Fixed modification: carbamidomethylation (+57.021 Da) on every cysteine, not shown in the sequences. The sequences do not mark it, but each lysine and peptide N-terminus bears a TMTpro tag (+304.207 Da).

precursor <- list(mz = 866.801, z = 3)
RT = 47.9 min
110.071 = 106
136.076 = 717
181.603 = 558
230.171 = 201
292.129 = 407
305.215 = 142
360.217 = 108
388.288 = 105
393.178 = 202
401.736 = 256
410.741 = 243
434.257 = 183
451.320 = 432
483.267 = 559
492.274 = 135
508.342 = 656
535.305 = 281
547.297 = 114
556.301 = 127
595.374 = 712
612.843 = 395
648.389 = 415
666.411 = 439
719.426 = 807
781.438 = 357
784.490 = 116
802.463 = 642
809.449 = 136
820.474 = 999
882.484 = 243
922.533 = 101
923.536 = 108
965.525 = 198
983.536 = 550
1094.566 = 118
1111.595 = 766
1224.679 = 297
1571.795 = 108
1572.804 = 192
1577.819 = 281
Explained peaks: y(1) (451.320), y(2) (508.342), y(3) (595.374), y(4) (666.411), y(5) (781.438), y(6) (882.484), y(7)^2+ (492.274), b(1) (434.257), b(2) (535.305), b(3) (648.389), b(4) (719.426), b(5) (820.474), b(6) (983.536), b(7) (1111.595), b(8) (1224.679), y(7)-H2O^2+ (483.267), b(5)-H2O (802.463), b(6)-H2O (965.525), b(7)-NH3 (1094.566), internal YQ (292.129), internal TYQ (393.178), imm Y (136.076), intact tag (305.215)
Suggested sequence: ETIATYQLYVETTDASGK, 99%
Elemental formula: C103[13C]14H186N22[15N]4O39; Theoretical neutral mass: 2597.3722 Da; Bond coverage: 15 of 17; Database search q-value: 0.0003; Residues the ladder does not order: Y9-E11

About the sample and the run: Origin (species): Mus musculus. Sample details: multiplex: pooled TMTpro-16plex channels of mixed experimental conditions. Cleavage enzyme: trypsin. Instrument = Orbitrap Eclipse; fragmentation = HCD.